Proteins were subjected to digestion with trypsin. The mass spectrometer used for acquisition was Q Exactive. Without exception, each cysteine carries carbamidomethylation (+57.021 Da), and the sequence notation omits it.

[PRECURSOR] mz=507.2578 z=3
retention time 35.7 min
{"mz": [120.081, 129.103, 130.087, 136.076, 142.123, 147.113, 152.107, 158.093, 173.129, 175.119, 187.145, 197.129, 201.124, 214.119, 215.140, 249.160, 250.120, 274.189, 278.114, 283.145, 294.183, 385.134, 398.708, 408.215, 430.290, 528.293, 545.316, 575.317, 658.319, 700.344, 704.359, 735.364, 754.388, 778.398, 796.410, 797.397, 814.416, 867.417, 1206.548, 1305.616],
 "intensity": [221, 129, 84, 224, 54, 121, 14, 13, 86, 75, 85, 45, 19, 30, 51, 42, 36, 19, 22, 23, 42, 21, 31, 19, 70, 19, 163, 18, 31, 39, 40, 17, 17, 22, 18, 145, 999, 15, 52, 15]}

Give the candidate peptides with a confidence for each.
#1 ITVNYDPGDDRVR (confidence 99%)

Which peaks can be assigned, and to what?
imm(Y) 136.076; y1-NH3 158.093; internal TV-CO 173.129; y1 175.119; a2 187.145; b2-H2O 197.129; internal TV 201.124; internal VN 214.119; b2 215.140; internal NY-CO 250.120; y2 274.189; internal NY 278.114; internal DPGD 385.134; y7-H2O²⁺ 398.708; y3 430.290; y4-NH3 528.293; y4 545.316; y6-NH3 700.344; y7-H2O 796.410; y7-NH3 797.397; y7 814.416; y10 1206.548; y11 1305.616

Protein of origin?
3-oxoacyl-[acyl-carrier-protein] synthase 2 (HMPREF9195_00445, A0AA87NNG3, Treponema medium), residues 36 to 48.

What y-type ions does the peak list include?
y1, y2, y3, y4, y7, y10 and y11.

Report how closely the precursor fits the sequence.
Calculation gives m/z 507.2548, hence an error of +5.8 ppm.

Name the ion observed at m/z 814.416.
Identity of m/z 814.416: y7 - the last 7 residues (PGDDRVR), charge 1+.